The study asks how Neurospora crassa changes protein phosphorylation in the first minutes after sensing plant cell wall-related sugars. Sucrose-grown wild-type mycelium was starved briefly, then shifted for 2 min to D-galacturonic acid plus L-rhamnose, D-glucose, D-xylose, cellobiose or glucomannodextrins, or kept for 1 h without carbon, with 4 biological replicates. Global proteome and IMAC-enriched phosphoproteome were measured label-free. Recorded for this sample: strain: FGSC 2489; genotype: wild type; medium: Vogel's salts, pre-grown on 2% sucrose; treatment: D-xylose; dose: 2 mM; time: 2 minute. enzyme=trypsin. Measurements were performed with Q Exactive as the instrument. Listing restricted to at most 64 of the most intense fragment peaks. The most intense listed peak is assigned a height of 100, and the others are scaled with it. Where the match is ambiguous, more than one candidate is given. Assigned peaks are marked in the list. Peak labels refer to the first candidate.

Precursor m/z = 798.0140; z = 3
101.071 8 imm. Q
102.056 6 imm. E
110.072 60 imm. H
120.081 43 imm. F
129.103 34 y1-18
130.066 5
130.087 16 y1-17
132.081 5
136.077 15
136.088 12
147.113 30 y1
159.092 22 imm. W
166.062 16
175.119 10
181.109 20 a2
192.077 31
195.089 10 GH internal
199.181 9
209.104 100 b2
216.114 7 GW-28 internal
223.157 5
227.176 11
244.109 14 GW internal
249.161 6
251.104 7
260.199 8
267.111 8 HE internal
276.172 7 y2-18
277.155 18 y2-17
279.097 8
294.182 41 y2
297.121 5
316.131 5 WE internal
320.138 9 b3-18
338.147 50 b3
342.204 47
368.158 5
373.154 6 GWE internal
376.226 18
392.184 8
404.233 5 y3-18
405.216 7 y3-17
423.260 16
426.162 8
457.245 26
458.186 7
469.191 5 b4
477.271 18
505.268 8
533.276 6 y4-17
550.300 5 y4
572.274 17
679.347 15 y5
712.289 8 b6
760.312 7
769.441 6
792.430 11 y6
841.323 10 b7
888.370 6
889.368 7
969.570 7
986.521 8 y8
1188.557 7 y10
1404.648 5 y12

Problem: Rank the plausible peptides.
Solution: AHEMGWEFSESDGHIEQQFK (confidence 99%)